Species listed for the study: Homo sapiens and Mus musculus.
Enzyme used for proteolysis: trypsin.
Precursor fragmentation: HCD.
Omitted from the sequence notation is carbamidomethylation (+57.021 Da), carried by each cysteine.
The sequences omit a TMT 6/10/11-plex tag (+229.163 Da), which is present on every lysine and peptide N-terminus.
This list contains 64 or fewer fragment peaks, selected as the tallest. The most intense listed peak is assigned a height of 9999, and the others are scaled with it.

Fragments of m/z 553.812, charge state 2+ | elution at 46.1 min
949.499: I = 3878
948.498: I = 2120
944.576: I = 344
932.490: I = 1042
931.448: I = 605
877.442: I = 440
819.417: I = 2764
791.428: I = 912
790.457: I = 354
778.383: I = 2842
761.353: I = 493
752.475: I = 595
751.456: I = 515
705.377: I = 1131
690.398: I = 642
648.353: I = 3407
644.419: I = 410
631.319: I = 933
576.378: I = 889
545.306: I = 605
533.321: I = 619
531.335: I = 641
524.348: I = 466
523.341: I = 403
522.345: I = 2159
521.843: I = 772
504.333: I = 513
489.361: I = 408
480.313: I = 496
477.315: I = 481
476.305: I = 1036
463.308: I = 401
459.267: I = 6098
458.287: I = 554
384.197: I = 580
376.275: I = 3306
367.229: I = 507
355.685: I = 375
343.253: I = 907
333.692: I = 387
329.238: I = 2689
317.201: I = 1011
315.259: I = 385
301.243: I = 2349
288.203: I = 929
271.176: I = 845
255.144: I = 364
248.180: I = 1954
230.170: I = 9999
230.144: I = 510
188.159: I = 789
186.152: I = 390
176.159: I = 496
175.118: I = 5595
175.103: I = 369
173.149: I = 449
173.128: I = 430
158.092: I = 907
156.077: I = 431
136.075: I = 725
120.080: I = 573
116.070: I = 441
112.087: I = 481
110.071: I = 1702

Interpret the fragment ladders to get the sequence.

The neutral mass of the precursor (m/z 553.812, 2+) is 1105.609 Da.

Stepping through the y ions from the C-terminus, beginning from water plus a proton (19.018):
y1 175.118: +156.100 = R
y2 288.203: +113.085 = L/I
y4 459.267: +171.064 = possibly G + N (order not shown)
y6 631.319: +172.052 = possibly D + G (order not shown)
y7 778.383: +147.064 = F
Delta (MH+ - last y): 328.23 = V with the terminal +229.16

For the b series, read from the N-terminus and start from a proton (1.007):
b1 329.238: +328.231 = V with the terminal +229.16
b2 476.305: +147.067 = F
b3 533.321: +57.016 = G
b4 648.353: +115.032 = D
b5 705.377: +57.024 = G
b6 819.417: +114.040 = N
The last b ion falls 269.19 short of MH+ minus water, which corresponds to possibly L/I + R (order not shown)

Match = VFGDGNLR, mass (calc.) = 1105.608 Da. The mass differences alone cannot distinguish L from I.

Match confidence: 0.99
Marked peaks: immonium R-NH3 (112.087); immonium F (120.080); y_1-NH3 (158.092); y_1 (175.118); cleaved tag (230.170); y_2-NH3 (271.176); y_2 (288.203); a_1 (301.243); b_1 (329.238); y_4 (459.267); b_2 (476.305); b_3 (533.321); y_6 (631.319); b_4 (648.353); b_5 (705.377); y_7-NH3 (761.353); y_7 (778.383); a_6 (791.428); b_6 (819.417)